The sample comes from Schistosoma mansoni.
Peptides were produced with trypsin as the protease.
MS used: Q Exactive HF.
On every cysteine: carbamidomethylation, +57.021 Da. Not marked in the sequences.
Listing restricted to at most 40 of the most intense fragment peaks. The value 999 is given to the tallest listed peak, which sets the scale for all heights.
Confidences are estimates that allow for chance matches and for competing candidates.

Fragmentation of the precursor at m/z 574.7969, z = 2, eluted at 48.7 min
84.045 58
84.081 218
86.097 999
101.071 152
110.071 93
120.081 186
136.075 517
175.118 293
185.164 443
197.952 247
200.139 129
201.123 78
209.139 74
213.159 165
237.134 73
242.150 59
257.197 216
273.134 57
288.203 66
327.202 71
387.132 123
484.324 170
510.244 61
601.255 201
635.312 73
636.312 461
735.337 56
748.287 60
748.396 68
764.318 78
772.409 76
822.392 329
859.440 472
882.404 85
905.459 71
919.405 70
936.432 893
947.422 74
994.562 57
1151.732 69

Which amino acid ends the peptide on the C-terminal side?
Arginine [R].

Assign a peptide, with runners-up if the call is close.
#1 LVNWSCTLR [firm]

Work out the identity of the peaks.
m/z 86.097: immonium L/I
m/z 936.432: y7+
m/z 636.312: y5+
m/z 185.164: a2+
m/z 822.392: y6+
m/z 175.118: y1+
m/z 213.159: b2+
m/z 327.202: b3+
m/z 919.405: y7-NH3+
m/z 288.203: y2+

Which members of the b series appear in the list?
b2 and b3.

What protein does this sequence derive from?
Valine--tRNA ligase (A0A3Q0KJL0), residues 242 to 250.

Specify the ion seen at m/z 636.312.
The peak at m/z 636.312 is assigned to y5+, which represents the last 5 residues (SCTLR), charge 1+.